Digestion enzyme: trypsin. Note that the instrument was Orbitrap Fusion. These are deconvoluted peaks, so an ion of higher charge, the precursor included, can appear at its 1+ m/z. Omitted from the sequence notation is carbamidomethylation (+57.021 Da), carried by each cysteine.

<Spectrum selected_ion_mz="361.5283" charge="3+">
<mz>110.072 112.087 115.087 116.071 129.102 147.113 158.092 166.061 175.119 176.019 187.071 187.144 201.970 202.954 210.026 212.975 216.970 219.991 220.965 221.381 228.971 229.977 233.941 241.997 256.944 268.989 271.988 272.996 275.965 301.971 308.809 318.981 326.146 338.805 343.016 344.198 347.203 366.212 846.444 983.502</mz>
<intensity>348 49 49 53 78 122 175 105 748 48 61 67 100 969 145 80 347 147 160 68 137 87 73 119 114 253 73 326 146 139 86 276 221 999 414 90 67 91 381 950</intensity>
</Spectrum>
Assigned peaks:
y1	175.119
y3	347.203
y6++	366.212
y7	846.444
y8	983.502
y1-NH3	158.092
immonium H	110.072
immonium R-NH3	112.087
ID: VHDREVATR
Match confidence: 0.99
Formula: C44H75N17O15
Monoisotopic mass: 1081.5629 Da
Matched intensity: 31%
Cleavages seen: 5 of 8
Measured neutral mass: 1081.563 Da